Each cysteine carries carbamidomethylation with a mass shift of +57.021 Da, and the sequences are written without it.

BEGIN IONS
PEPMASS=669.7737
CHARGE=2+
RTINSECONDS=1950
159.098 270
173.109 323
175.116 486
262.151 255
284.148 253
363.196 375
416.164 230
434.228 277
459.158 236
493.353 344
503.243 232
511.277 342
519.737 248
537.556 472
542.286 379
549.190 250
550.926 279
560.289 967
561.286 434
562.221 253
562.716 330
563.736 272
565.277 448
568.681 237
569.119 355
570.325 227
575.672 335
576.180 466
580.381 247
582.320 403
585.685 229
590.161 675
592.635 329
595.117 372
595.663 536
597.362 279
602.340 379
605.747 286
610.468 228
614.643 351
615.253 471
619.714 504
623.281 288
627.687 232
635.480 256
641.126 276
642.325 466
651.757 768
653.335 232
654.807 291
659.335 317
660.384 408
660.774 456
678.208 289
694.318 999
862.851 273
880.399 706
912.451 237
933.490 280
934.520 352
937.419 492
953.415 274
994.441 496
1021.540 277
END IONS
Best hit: GGDDGGWEMATSR
Probability correct: 99%
Other candidates: none
Modifications: none
Calculated monoisotopic mass: 1337.5306 Da
Mass error: +1.7 ppm
Cleavages seen: 8 of 12
Protein match: MIF4G domain-containing protein (TGME49_269180, S8GIM9)
Precursor neutral mass: 1337.533 Da
Order taken from the database: G1-D4, M9-A10
Fragment matches: 175.116 y1 | 262.151 y2 | 363.196 y3 | 565.277 y5 | 660.774 prec-H2O++ | 694.318 y6 | 880.399 y7 | 937.419 y8 | 994.441 y9

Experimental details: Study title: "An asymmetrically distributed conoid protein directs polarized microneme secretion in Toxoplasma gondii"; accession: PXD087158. Derived from Toxoplasma gondii ME49. Sample conditions: extract: streptavidin enrichment of biotinylated proteins, in-gel tryptic digest. Proteolysis: trypsin.